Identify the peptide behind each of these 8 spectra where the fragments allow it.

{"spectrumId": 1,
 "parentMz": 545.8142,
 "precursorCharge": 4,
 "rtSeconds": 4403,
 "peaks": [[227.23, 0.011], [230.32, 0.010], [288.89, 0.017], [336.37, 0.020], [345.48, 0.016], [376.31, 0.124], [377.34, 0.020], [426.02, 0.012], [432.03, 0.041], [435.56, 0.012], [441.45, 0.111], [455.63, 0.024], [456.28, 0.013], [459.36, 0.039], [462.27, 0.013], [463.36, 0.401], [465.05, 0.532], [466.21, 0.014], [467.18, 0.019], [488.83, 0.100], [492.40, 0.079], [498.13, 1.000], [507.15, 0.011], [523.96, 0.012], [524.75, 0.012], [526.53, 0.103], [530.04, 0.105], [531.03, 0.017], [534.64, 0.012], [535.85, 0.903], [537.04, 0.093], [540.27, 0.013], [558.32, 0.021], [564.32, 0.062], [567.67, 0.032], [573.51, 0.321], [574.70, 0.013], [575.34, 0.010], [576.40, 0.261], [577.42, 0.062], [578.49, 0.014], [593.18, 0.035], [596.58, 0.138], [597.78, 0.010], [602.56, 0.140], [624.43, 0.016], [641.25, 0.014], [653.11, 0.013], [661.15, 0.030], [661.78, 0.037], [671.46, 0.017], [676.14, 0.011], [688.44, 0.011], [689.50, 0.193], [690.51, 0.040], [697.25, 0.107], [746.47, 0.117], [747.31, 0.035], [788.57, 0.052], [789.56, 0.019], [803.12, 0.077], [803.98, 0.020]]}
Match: (+229.16)-FAVDRDHNHAVLLSK(+229.16) - 99%
Source protein: E3 ubiquitin-protein ligase HERC2 (PAPYR_6903, A0ABQ8UH86)
Peak identities:
b11+++ 498.13
b7++ 535.85
b10+++ 465.05
y2+ 463.36
b13+++ 573.51
y3+ 576.40
y4+ 689.50
y1+ 376.31
b11++ 746.47
b9+++ 441.45
b10++ 697.25
b12++ 803.12
y3+ 13C 577.42
y5+ 788.57
y4+ 13C 690.51
y3-H2O+ 558.32
y5+ 13C 789.56

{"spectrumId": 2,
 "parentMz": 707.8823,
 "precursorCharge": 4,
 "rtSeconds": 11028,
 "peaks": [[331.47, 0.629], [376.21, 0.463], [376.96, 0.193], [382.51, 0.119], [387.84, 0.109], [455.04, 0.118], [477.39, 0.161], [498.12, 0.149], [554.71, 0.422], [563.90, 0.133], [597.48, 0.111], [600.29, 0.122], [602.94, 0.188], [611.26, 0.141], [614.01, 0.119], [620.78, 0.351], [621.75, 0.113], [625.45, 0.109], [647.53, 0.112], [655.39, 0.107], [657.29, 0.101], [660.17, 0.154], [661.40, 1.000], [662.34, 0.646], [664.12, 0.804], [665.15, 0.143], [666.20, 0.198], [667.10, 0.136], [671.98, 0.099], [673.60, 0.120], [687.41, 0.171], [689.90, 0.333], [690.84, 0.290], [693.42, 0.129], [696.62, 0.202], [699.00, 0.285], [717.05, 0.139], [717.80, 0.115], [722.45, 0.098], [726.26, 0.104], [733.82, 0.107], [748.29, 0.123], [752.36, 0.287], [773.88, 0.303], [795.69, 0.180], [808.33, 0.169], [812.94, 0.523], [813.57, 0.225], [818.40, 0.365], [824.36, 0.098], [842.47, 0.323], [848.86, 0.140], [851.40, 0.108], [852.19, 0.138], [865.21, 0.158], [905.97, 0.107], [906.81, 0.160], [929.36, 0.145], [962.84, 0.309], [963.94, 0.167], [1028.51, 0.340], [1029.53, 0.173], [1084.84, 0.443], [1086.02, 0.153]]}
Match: (+229.16)-LM(+15.99)SSMLSMLSGQIADIMLPSTK(+229.16) - 45%; else (+229.16)-LMSSM(+15.99)LSMLSGQIADIMLPSTK(+229.16) - 45%; else (+229.16)-LMSSMLSM(+15.99)LSGQIADIMLPSTK(+229.16) - 5%
Source protein: E3 ubiquitin-protein ligase HERC2 (PAPYR_6903, A0ABQ8UH86)
Peak identities for the first candidate:
y4+ 661.40
b4+ or b10++ 664.12
y4++ 331.47
b13++ 812.94
y1+ 376.21
b18++ 1084.84
b17++ 1028.51
b16++ 962.84
y9++ 602.94
y13++ 795.69
y2+ 477.39
y14++ 852.19
y5++ 387.84
b15++ 905.97

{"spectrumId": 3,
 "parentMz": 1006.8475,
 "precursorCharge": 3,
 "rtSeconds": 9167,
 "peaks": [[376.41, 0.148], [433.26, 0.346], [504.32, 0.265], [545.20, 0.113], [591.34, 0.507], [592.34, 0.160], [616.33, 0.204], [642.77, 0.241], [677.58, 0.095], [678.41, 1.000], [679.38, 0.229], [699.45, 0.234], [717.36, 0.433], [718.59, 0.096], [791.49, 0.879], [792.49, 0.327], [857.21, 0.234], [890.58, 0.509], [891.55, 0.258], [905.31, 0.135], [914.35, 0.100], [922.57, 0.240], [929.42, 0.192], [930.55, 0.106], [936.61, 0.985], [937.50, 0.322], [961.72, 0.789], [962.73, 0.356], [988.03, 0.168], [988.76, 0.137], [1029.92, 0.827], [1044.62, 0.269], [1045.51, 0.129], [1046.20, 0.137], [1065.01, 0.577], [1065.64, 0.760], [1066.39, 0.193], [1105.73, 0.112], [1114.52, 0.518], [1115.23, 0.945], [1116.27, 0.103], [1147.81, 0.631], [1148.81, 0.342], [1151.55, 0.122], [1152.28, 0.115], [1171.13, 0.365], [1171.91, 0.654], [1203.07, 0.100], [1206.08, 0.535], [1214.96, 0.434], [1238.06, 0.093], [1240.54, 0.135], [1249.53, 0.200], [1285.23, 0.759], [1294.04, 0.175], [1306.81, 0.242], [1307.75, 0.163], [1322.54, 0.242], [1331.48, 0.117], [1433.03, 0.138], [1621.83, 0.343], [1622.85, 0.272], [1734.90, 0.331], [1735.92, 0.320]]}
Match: (+229.16)-EWATPDDFDSLDLHWAVLSSAGK(+229.16) - 99%
Source protein: E3 ubiquitin-protein ligase HERC2 (PAPYR_6903, A0ABQ8UH86)
Peak identities:
y5+ 678.41
b14++ 936.61
y6+ 791.49
b15++ 1029.92
y8+ 961.72
y9+ 1147.81
b16++ 1065.01
b17++ 1114.52
y7+ 890.58
y4+ 591.34
b19++ 1214.96
b4+ 717.36
b18++ 1171.13
y8+ 13C 962.73
y2+ 433.26
b12+ 1621.83
y9+ 13C 1148.81
b13+ 1734.90
y6+ 13C 792.49
b13+ 13C 1735.92
b12+ 13C 1622.85
b7+ 1044.62
y3+ 504.32
y7+ 13C 891.55
b22++ 1322.54
b9+ 1306.81
y11++ or b4-H2O+ 699.45
y14++ 857.21
y5+ 13C 679.38
b3+ 616.33
b6+ 929.42
b21++ 1294.04
y16++ 988.03
b9+ 13C 1307.75
y4+ 13C 592.34
y1+ 376.41
y19++ 1151.55
b2+ 545.20
b17-H2O++ 1105.73
b6+ 13C 930.55
y15++ 914.35
y21++ 1238.06

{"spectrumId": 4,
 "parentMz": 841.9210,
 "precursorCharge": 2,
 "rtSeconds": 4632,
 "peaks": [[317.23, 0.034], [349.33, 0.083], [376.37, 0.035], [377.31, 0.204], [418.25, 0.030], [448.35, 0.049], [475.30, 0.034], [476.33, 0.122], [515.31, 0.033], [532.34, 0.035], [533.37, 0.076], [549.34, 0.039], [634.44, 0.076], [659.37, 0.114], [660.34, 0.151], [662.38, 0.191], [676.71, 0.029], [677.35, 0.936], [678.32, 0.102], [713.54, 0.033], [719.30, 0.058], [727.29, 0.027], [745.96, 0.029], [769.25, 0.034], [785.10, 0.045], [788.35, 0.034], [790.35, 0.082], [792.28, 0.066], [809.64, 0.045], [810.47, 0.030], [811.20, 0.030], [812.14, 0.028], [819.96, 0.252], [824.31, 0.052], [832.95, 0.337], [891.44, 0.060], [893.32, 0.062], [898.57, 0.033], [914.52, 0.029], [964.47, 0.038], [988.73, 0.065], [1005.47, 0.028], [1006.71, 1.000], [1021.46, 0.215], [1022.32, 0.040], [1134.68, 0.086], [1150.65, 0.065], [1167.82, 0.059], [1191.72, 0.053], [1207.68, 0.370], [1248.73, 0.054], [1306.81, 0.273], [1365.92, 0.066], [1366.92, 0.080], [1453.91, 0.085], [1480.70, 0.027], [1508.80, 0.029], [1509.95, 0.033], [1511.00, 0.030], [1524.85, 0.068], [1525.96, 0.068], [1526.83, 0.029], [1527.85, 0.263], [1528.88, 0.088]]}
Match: (+229.16)-FVGEGATDQGGPYR - 99%
Source protein: E3 ubiquitin-protein ligase HERC2 (PAPYR_6903, A0ABQ8UH86)
Peak identities:
b8+ 1006.71
y6+ 677.35
y12+ 1207.68
precursor-H2O++ 832.95
y13+ 1306.81
y10+ 1021.46
b1+ 377.31
b4+ 662.38
y6-NH3+ 660.34
b2+ 476.33
y6-H2O+ 659.37
y6+ 13C 678.32
b9+ 1134.68
a1+ 349.33
b6+ 790.35
a4+ 634.44
b3+ 533.37
y11+ 1150.65
b7+ 891.44
b5+ 719.30
b11+ 1248.73
b10+ 1191.72
a2+ 448.35
y10+ 13C 1022.32
y5+ 549.34
y9+ 964.47
y5-NH3+ 532.34
y4-NH3+ 475.30
b13+ 13C 1509.95
b3-H2O+ 515.31
y3-NH3+ 418.25
b13+ 1508.80

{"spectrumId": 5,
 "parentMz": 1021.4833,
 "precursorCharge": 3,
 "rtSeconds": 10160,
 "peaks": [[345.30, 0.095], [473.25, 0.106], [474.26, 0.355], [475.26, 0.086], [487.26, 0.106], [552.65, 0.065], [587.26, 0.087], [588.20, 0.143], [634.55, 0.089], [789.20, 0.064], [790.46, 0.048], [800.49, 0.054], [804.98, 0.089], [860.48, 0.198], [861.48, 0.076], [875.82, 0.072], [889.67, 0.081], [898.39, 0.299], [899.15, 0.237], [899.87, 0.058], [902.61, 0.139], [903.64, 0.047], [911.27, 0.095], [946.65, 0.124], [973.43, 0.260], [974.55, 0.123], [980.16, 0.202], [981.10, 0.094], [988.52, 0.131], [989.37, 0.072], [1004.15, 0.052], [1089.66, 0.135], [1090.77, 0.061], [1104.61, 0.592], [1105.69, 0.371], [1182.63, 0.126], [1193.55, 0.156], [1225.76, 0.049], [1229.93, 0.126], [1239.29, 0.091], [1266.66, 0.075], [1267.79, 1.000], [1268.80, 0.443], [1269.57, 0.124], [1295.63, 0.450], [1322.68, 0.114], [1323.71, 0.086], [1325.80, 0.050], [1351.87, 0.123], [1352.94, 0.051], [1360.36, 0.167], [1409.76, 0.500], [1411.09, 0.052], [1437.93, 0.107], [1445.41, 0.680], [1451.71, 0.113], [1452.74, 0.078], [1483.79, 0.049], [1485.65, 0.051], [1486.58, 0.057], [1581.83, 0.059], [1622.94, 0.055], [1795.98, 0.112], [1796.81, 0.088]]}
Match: (+229.16)-LSEDDLAMYPSEMDFTQC(+57.02)LIEVAR - 99%
Source protein: E3 ubiquitin-protein ligase HERC2 (PAPYR_6903, A0ABQ8UH86)
Peak identities:
b9+ 1267.79
b8+ 1104.61
b9+ 13C 1268.80
b8+ 13C 1105.69
y4+ 474.26
y15++ 898.39
b7+ 973.43
y16++ 980.16
y7+ 860.48
b6+ 902.61
y9+ 1089.66
y8+ 988.52
b19-H2O++ 1229.93
y11+ 1351.87
b7+ 13C 974.55
b11+ 1451.71
y15+ 1795.98
y3+ 345.30
b9++ 634.55
y15+ 13C 1796.81
y5+ 587.26
y4+ 13C 475.26
y15-H2O++ 889.67
b11+ 13C 1452.74
y7+ 13C 861.48
y8+ 13C 989.37
b5+ 789.20
y9+ 13C 1090.77
y11+ 13C 1352.94
b6+ 13C 903.64

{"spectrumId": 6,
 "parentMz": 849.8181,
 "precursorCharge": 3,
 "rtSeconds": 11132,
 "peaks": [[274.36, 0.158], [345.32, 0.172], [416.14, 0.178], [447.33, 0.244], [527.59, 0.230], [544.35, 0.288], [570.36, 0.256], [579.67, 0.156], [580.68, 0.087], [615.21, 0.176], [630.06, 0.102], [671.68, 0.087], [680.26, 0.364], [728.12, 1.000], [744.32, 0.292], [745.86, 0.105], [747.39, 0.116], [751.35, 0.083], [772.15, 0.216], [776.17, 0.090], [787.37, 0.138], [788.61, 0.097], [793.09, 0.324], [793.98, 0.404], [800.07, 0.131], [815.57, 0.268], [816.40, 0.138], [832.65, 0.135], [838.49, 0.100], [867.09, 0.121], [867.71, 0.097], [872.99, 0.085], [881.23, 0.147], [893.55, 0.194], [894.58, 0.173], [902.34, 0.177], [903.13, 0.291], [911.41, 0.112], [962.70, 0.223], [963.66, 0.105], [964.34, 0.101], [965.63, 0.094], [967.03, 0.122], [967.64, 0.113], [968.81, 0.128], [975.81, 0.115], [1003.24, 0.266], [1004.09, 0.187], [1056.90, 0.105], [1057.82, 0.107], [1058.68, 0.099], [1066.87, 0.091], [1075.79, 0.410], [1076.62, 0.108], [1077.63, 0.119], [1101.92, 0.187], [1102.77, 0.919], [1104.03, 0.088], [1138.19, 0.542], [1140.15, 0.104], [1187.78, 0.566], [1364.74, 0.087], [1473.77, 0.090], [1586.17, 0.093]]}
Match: (+229.16)-AGLVPLLYTDSILFAEAQAAVR - 99%
Source protein: E3 ubiquitin-protein ligase HERC2 (PAPYR_6903, A0ABQ8UH86)
Peak identities:
b12-H2O++ 728.12
y10+ 1075.79
b11++ 680.26
b13++ 793.09
y7+ 744.32
y5+ 544.35
y8+ 815.57
b4+ 570.36
y9+ 962.70
b7+ 893.55
y4+ 416.14
y6+ 615.21
y3+ 345.32
y2+ 274.36
y8+ 13C 816.40
b16++ 967.03
b14++ 867.09
y10+ 13C 1076.62
b18-H2O++ 1057.82
y9+ 13C 963.66
b18++ 1066.87

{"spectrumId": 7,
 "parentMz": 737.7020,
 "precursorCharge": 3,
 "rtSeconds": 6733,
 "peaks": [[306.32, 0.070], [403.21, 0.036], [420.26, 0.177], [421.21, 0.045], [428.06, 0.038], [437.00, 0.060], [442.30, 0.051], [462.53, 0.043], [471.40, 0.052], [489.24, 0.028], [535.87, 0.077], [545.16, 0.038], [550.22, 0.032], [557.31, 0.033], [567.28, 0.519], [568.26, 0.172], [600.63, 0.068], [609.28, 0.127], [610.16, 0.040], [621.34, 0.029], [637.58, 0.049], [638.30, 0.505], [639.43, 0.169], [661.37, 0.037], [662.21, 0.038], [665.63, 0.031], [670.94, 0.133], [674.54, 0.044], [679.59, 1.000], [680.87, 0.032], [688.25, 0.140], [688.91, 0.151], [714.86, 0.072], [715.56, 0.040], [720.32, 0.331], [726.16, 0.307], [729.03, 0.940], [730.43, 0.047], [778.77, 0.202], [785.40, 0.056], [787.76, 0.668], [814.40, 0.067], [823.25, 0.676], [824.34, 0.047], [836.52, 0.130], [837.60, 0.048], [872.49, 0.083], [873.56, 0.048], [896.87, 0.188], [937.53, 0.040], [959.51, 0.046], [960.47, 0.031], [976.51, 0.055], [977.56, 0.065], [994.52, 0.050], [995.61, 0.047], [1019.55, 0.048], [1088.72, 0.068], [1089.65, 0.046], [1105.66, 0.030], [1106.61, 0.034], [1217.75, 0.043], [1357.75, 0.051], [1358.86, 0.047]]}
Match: (+229.16)-VLDNNSSEEGTVVAFNMR - 99%
Source protein: E3 ubiquitin-protein ligase HERC2 (PAPYR_6903, A0ABQ8UH86)
Peak identities:
b11-H2O++ 679.59
b12-H2O++ 729.03
b14++ 823.25
b13++ 787.76
y4+ 567.28
y5+ 638.30
b13-H2O++ 778.77
b15++ 896.87
y3+ 420.26
y4+ 13C 568.26
y5+ 13C 639.43
b11++ 688.25
y7+ 836.52
b9++ 609.28
b6+ 872.49
y2+ 306.32
b8+ 1088.72
y9-NH3+ 977.56
b5+ 785.40
y9-H2O+ 976.51
b2+ 442.30
y9+ 994.52
b6+ 13C 873.56
y7+ 13C 837.60
b8+ 13C 1089.65
b7+ 959.51
y3+ 13C 421.21
b9+ 1217.75
y8+ 937.53
y3-NH3+ 403.21
y10-NH3+ 1106.61
b3+ 557.31
b7+ 13C 960.47
y5-NH3+ 621.34

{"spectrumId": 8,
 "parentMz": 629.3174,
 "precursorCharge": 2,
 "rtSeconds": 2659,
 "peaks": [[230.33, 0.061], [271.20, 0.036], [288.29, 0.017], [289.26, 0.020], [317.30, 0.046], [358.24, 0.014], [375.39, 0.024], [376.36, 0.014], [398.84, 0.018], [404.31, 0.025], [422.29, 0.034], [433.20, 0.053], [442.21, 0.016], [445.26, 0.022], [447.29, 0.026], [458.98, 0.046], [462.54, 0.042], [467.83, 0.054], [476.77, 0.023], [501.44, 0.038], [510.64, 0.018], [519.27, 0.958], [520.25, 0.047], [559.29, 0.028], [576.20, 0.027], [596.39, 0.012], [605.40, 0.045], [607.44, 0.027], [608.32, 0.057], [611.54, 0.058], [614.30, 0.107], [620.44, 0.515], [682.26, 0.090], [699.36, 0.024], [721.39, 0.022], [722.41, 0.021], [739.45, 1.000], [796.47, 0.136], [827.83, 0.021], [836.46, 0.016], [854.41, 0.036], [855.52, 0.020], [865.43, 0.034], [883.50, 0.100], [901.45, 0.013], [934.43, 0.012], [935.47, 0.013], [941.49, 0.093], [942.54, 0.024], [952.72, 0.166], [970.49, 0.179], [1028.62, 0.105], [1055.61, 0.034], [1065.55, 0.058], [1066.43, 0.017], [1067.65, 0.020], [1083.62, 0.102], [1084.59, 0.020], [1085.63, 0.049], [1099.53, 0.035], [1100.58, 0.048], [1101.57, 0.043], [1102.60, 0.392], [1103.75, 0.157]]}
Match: (+229.16)-SSDYNSSIR - 99%
Source protein: E3 ubiquitin-protein ligase HERC2 (PAPYR_6903, A0ABQ8UH86)
Peak identities:
y6+ 739.45
b3+ 519.27
precursor-H2O++ 620.44
b7+ 970.49
b5+ 796.47
b8+ 1083.62
b6+ 883.50
y8+ 941.49
b4+ 682.26
b8-H2O+ 1065.55
b3+ 13C 520.25
b1+ 317.30
b3-H2O+ 501.44
y7+ 854.41
y2-NH3+ 271.20
b6-H2O+ 865.43
a8+ 1055.61
y5-NH3+ 559.29
b2+ 404.31
y3+ 375.39
y6-H2O+ 721.39
y4-NH3+ 445.26
b8+ 13C 1084.59
a1+ 289.26
b8-H2O+ 13C 1066.43
y2+ 288.29
y7-H2O+ 836.46

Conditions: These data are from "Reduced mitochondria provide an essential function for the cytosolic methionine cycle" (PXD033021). Material from Paratrimastix pyriformis was analysed. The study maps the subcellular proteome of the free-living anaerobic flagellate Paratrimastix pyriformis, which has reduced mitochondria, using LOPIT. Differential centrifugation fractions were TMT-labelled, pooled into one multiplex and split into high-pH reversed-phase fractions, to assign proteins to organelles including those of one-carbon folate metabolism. The protease here was trypsin. MS/MS on Orbitrap Fusion, fragmentation by CID. Fragment masses are of low resolution, good to about 0.5 m/z.